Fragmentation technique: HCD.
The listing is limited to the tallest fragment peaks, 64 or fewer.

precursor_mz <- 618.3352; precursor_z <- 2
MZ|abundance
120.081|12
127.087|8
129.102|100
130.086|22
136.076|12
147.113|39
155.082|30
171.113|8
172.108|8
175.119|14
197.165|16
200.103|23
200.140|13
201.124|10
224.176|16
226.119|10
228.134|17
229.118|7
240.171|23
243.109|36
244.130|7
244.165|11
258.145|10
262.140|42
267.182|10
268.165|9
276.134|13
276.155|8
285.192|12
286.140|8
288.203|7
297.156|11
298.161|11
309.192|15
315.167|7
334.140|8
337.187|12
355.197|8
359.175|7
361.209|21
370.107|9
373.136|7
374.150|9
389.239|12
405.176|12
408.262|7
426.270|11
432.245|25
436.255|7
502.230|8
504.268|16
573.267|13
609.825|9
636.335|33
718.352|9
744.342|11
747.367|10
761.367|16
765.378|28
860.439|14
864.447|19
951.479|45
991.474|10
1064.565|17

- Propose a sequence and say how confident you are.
  (+43.01)-KLSVEGFAVDK (prob. 99%)

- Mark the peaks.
  147.113 -> y1, 262.140 -> y2, 361.209 -> y3, 432.245 -> y4, 636.335 -> y6, 765.378 -> y7, 864.447 -> y8, 951.479 -> y9, 1064.565 -> y10, 172.108 -> b1, 285.192 -> b2, 129.102 -> y1-H2O, 130.086 -> y1-NH3, 244.130 -> y2-H2O, 747.367 -> y7-H2O, 267.182 -> b2-H2O, 268.165 -> b2-NH3, 355.197 -> b3-NH3, 609.825 -> prec-NH3^2, 276.134 -> GFA internal, 286.140 -> VEG internal, 334.140 -> EGF internal, 405.176 -> EGFA internal, 120.081 -> F immonium

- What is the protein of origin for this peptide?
  Puromycin-sensitive aminopeptidase (NPEPPS, P55786), residues 853 to 863.

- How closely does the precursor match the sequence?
  From the calculated m/z, 618.3352, an error of +0.1 ppm follows.

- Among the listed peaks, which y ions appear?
  y1, y2, y3, y4, y6, y7, y8, y9 and y10.